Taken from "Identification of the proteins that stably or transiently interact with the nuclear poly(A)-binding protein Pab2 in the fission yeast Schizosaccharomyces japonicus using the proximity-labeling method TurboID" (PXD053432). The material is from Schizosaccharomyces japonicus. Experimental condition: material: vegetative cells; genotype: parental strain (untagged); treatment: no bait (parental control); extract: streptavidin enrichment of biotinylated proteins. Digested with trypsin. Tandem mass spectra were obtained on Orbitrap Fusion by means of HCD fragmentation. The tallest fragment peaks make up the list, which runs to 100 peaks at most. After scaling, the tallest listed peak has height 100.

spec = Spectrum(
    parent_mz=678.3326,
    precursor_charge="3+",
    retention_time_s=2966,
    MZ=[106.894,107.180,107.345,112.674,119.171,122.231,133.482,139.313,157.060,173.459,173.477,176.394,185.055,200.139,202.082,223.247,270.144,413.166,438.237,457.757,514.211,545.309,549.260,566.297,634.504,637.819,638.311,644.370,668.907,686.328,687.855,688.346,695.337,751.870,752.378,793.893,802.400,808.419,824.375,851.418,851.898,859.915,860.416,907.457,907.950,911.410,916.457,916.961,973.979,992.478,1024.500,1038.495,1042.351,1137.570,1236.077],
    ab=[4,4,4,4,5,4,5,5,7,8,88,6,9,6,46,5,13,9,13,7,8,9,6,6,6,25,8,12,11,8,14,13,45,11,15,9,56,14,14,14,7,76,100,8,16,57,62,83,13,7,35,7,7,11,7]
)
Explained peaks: 185.055 [b2-NH3] | 202.082 [b2] | 413.166 [b4-NH3] | 438.237 [y3] | 514.211 [b5-NH3] | 549.260 [y4-NH3] | 566.297 [y4] | 637.819 [y10++] | 686.328 [y11-H2O++] | 695.337 [y5] | 751.870 [y12++] | 752.378 [y12++ M+1] | 793.893 [y13-NH3++] | 802.400 [y13++] | 824.375 [y6] | 851.418 [y14-NH3++] | 859.915 [y14++] | 860.416 [y14++ M+1] | 907.457 [y15-H2O++] | 907.950 [y15-NH3++] | 911.410 [y7] | 916.457 [y15++] | 916.961 [y15++ M+1] | 992.478 [b9-NH3] | 1024.500 [y8] | 1137.570 [y9]
Best hit: SNLDTLDHLLSEEQYQK
Probability: 99%
PTMs: none
Formula: C87H137N23O33
Monoisotopic mass: 2031.9749 Da
Matched intensity: 71%
Bonds covered: 12 of 16
Protein: Pyridoxal reductase (SJAG_01543, B6JY84)
Position in protein: 293-309
Order not shown by the fragments: S1-N2, L6-D7, Y15-K17